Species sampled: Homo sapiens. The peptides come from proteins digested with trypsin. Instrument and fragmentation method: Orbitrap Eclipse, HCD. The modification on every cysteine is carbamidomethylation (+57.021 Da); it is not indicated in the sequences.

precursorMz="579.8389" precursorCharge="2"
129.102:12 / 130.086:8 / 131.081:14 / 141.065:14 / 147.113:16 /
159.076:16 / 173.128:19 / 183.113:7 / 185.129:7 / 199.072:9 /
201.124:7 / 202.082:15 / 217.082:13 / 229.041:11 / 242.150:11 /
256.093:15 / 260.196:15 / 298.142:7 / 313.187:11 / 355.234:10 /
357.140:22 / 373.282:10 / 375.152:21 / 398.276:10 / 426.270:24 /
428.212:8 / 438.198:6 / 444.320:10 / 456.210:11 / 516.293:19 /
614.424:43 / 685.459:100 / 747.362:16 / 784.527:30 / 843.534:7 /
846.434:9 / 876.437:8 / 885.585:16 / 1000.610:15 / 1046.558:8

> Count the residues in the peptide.
Peptide length = 12 residues.

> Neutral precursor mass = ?
1157.663 Da, the result of (m/z minus 1.00728) times 2.

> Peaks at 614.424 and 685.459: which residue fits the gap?
Taking the difference yields 71.035, in agreement with alanine (A), residue mass 71.037.

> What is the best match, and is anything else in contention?
GTDTVAGLALIK
Estimated confidence: 99%

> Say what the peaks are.
685.459 = y7; 614.424 = y6; 784.527 = y8; 357.140 = b4-H2O; 375.152 = b4; 173.128 = int TV-CO; 147.113 = y1; 885.585 = y9; 159.076 = b2; 256.093 = b3-H2O; 260.196 = y2; 1000.610 = y10; 141.065 = b2-H2O; 131.081 = a2; 217.082 = int TD; 129.102 = y1-H2O; 456.210 = b5-H2O; 242.150 = int AGL; 313.187 = int AGLA; 444.320 = y4; 355.234 = int GLAL; 373.282 = y3; 199.072 = int TD-H2O; 130.086 = y1-NH3; 185.129 = int LA; 183.113 = int TV-H2O; 201.124 = int TV

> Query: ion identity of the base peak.
The m/z 685.459 peak is y7, meaning the last 7 residues (AGLALIK), charge 1+.